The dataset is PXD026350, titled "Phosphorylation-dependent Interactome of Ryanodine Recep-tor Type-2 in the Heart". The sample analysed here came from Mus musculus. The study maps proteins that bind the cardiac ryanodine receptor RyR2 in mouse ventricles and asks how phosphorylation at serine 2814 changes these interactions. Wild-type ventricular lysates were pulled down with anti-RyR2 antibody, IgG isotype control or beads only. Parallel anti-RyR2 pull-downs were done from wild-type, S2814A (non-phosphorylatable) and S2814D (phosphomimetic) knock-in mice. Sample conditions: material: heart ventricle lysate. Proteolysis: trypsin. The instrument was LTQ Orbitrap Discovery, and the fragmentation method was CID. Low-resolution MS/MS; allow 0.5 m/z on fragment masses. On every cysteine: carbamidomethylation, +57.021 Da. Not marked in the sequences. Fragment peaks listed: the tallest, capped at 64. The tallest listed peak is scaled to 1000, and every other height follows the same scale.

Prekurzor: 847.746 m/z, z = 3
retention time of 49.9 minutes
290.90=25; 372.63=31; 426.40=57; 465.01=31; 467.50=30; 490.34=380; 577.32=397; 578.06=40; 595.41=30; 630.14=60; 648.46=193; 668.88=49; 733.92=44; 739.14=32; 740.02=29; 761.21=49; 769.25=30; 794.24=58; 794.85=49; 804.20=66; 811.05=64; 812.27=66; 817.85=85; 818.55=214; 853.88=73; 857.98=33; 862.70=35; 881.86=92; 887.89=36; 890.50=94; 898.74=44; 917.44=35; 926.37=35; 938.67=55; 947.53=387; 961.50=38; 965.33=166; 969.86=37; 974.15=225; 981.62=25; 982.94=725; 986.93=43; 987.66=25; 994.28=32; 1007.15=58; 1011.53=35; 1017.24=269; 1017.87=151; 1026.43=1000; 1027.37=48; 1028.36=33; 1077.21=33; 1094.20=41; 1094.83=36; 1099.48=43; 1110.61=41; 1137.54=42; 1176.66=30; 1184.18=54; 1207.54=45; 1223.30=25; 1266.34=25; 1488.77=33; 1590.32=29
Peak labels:
mz,ion
490.34,y(4)
577.32,y(5)
648.46,y(6)
668.88,b(11)^2
818.55,y(8)
881.86,b(16)-H2O^2
890.50,b(16)^2
947.53,b(17)^2
974.15,b(18)-H2O^2
981.62,b(8)
982.94,b(18)^2
987.66,y(10)-NH3
1017.87,b(19)-H2O^2
1026.43,b(19)^2
1110.61,b(21)^2
1184.18,b(22)^2
1207.54,b(10)
Interpretation: AM[+15.9949]FDHLSYLLENSSVGLASPAM[+15.9949]R (secure)
Mods: oxidation on M2 and oxidation on M22; Theoretical neutral mass: 2540.2039 Da; Share of listed intensity explained: 64%; Cleavages seen: 10 of 22; Protein match: Ryanodine receptor 2 (Ryr2, E9Q401); Position in protein: 2212-2234; Protein's organism: Mus musculus; Order taken from the database: A1-Y8, N12-V15, P20-A21